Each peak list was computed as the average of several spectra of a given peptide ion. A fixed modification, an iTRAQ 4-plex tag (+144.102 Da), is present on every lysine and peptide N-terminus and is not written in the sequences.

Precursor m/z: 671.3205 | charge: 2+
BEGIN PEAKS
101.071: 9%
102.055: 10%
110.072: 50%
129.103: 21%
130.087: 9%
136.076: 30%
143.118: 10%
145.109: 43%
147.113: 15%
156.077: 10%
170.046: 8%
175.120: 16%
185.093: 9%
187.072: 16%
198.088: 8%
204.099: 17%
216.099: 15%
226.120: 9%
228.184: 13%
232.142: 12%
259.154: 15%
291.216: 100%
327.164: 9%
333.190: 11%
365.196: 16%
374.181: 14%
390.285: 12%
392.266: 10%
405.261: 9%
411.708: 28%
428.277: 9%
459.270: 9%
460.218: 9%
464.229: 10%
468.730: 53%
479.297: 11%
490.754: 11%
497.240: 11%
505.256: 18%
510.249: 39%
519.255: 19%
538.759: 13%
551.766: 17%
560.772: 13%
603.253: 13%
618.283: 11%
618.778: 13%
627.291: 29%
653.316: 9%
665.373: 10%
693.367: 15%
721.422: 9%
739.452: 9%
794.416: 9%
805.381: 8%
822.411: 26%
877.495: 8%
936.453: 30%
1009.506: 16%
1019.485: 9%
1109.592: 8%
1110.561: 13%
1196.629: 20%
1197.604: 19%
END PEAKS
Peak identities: y_2 +NA 204.10, b_4 693.37, b_5 +E 822.41, b_5^2+ 411.71, b_6 +N 936.45, b_6^2+ 468.73, b_7^2+ +T 519.26, y_2-NH3 187.07, b_5-NH3 805.38, b_6-NH3^2+ 460.22, b_7-H2O 1019.49, b_7-H2O^2+ 510.25, b_8-H2O^2+ 560.77, b_9-NH3^2+ 618.28, a_4 665.37, a_5 794.42, immonium E 102.06, tag ion 145.11, b_9-NH3^2+ 13C 618.78
Sequence: RNFMENTTNA
How sure: 99%
Modifications: only the fixed ones
Formula: C52[13C]3H88N17[15N]O19S
Monoisotopic mass: 1340.6265 Da
Matched intensity: 35%
Backbone bonds with an ion: 5 of 9
Residues the ladder does not order: R1-M4, N9-A10

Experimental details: organism=Plasmodium falciparum. The data were collected using HCD fragmentation.